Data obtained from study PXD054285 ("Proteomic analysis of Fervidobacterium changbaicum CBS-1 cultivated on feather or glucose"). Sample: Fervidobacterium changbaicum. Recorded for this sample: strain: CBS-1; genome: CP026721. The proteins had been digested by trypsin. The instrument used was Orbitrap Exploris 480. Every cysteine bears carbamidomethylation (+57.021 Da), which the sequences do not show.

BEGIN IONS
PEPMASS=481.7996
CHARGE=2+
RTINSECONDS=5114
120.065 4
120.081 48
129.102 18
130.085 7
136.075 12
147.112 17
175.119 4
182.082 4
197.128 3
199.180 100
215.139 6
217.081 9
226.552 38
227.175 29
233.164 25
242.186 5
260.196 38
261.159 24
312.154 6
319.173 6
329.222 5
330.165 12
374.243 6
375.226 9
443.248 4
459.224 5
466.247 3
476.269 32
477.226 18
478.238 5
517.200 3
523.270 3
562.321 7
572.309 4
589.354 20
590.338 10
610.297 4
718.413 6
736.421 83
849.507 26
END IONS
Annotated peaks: a2 199.180 | y6 736.421 | imm. F 120.081 | y2 260.196 | y4 476.269 | b2 227.175 | y7 849.507 | int(LF-CO) 233.164 | int(LF) 261.159 | y5 589.354 | y1-H2O 129.102 | y1 147.112 | int(LTD) 330.165 | y3 375.226 | int(TD) 217.081 | y1-NH3 130.085 | int(LTD-H2O) 312.154 | b3 374.243 | int(LT) 215.139 | y6-H2O 718.413 | y2-H2O 242.186 | int(LTDL) 443.248 | int(LT-H2O) 197.128
Peptide candidates: {"ILFLTDLK": "very high, 99%"}
Formula: C47H79N9O12 | Monoisotopic mass: 961.5848 Da | Mass error: -0.2 ppm | Matched intensity: 80% | Neutral mass: 961.585 Da | Order not shown by the fragments: none